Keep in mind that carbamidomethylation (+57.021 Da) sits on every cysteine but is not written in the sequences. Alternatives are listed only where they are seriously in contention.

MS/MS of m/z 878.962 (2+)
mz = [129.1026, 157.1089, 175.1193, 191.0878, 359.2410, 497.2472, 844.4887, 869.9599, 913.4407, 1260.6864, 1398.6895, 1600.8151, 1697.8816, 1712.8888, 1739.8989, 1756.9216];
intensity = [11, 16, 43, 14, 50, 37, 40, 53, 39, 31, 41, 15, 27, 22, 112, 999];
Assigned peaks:
ion	m/z
y1-H2O	157.1089
y1	175.1193
y3	359.2410
b5	497.2472
y8	844.4887
precursor-H2O(2+)	869.9599
b9	913.4407
y12	1260.6864
b14	1398.6895
y16	1600.8151
precursor	1756.9216
Matches: {"RPAGDTVTDSLAVDLAR": "very likely, 90%"}
PTMs: none | Molecular formula: C73H125N23O27 | Monoisotopic mass: 1755.9115 Da | Intensity explained: 88% | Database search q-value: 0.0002 | From protein: General stress protein 16U (yceD13, A0ABY3ZC55) | Measured neutral mass: 1755.909 Da | Order not fixed by the main ion series: P2-D5, T6-D9, S10-D14, L15-A16

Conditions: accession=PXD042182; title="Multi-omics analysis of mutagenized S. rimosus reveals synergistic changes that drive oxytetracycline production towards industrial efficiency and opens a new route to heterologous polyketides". Source species: Streptomyces rimosus subsp. rimosus. Conditions of this sample: material: cells. Proteolytic enzyme: trypsin. Instrument for these spectra: Q Exactive HF. Fragment peaks have been charge-reduced to 1+ wherever their charge could be determined.